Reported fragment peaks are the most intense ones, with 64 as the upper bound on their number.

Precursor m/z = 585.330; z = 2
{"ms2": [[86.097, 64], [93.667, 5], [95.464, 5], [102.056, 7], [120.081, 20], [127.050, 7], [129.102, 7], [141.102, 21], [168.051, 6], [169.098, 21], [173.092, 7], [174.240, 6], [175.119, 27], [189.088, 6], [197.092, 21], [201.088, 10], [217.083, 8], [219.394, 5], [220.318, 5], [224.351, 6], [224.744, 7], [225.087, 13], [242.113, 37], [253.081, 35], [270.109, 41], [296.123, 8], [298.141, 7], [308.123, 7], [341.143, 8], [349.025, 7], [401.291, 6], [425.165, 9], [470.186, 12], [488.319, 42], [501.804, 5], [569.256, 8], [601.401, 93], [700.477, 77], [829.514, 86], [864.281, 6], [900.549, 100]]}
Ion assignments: 86.10 is imm. L/I, 102.06 is imm. E, 141.10 is int PA-CO, 169.10 is int PA, 173.09 is int AE-CO, 175.12 is y1, 201.09 is int AE, 242.11 is a2, 270.11 is b2, 298.14 is int PAE, 341.14 is b3, 401.29 is y3, 470.19 is b4, 488.32 is y4, 569.26 is b5, 601.40 is y5, 700.48 is y6, 829.51 is y7, 900.55 is y8
Call: (cam)-DPAEVISLLR [35%]; else D(cam)PAEVISLLR [25%]

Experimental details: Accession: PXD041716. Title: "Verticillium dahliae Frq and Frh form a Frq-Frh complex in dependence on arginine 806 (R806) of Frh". Sample origin: Verticillium dahliae JR2. Experimental condition: strain: JR2; material: mycelium; medium: simulated xylem medium; time: 2 days; extract: GFP pull-down eluate. Cleavage enzyme: trypsin. Spectra were acquired on Q Exactive HF. Note that fragments of known charge are reported as if singly charged.